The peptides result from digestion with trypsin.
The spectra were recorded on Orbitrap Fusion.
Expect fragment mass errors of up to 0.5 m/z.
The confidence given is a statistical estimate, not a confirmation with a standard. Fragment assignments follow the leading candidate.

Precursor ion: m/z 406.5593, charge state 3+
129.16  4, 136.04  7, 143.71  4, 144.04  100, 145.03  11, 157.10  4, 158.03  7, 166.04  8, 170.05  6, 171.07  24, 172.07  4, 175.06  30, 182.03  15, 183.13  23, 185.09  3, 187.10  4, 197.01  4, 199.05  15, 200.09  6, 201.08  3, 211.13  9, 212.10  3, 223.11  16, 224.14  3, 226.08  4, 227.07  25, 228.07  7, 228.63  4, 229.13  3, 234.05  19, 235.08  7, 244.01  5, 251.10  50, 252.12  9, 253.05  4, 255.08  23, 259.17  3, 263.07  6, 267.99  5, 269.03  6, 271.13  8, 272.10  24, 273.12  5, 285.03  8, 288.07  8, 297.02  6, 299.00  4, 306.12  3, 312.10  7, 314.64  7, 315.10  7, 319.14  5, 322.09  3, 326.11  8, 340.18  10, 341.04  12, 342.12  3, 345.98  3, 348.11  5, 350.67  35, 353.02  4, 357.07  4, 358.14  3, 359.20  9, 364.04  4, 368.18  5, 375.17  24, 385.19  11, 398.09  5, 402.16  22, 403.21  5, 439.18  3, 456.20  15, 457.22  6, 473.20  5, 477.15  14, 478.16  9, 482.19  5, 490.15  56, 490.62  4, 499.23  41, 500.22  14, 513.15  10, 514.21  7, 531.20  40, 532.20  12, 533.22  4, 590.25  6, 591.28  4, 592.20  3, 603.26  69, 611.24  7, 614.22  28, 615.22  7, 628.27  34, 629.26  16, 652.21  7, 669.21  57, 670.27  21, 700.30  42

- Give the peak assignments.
  y1 +R at 175.06; y2 +L at 288.07; y3 +N at 402.16; y4 +E at 531.20; y5 +P at 628.27; b2 +LH at 251.10; b3 +P at 348.11; b4 +E at 477.15; b5 +I at 590.25; y3-NH3 at 385.19; a2 at 223.11; y3 M+1 at 403.21; y4 M+1 at 532.20; y5 M+1 at 629.26

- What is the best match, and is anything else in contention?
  {"LHPEIPENLR": "99%"}

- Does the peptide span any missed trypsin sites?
  None present.